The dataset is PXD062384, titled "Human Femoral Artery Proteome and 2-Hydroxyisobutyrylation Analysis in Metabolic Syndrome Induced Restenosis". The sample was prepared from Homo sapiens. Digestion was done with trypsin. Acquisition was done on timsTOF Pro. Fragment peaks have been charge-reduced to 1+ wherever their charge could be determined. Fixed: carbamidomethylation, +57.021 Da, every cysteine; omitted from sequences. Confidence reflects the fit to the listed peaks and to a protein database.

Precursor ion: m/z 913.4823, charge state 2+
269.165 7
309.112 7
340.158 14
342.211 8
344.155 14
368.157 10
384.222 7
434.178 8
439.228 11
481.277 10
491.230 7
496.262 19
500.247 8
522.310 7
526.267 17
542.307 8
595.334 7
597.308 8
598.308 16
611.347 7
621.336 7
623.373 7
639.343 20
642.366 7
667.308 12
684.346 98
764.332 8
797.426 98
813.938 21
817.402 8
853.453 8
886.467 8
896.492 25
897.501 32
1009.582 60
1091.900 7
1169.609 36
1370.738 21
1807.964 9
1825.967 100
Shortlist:
1. AGAGLSSLCLVLSTRPHS (prob. 98%)
Modified residues: only the fixed ones
Formula: C77H132N24O25S
Monoisotopic mass: 1824.9516 Da
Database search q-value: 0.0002
Residues whose order the peaks leave open: A1-A3, G4-L8, P16-S18
Identified fragments: y3 at 340.158, y4 at 496.262, y5 at 597.308, y6 at 684.346, y7 at 797.426, y8 at 896.492, y9 at 1009.582, y10 at 1169.609, y15++ at 813.938, b9 at 817.402, y6-NH3 at 667.308, b6-H2O at 439.228, b7-H2O at 526.267, b8-H2O at 639.343, precursor at 1825.967